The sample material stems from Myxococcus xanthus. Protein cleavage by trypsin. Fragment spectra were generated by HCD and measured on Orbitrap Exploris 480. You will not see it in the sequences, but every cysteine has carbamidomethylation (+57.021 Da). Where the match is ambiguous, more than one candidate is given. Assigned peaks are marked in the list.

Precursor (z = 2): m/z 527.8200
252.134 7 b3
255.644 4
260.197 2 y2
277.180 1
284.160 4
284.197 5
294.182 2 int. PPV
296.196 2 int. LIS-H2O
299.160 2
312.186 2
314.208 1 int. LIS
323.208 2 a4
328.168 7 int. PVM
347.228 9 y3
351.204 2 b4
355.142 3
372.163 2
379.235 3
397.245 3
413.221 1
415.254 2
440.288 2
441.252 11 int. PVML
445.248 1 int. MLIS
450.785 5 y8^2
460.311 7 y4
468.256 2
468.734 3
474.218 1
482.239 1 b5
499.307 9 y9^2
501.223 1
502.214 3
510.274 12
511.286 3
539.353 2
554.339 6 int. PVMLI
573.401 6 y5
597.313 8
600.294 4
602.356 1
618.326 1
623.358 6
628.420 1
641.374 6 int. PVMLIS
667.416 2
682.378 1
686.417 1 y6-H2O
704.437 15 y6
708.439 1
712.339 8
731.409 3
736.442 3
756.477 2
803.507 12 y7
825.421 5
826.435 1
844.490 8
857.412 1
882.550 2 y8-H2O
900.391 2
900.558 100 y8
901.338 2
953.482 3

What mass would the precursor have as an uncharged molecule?
It is 1053.625 Da, since (m/z − 1.00728) × 2 gives that value.

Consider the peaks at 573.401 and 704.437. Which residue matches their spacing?
The interval measures 131.036 and matches methionine (M), residue mass 131.040.

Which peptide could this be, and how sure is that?
GPPVMLISLK
Estimated confidence: 99%
Another precursor seems to contribute: QGWFVKPTLVQLDSPTHR [z=4] - 372.163 [b3], 510.274 [y4], 597.313 [y5], 712.339 [y6], 825.421 [y7], 953.482 [y8]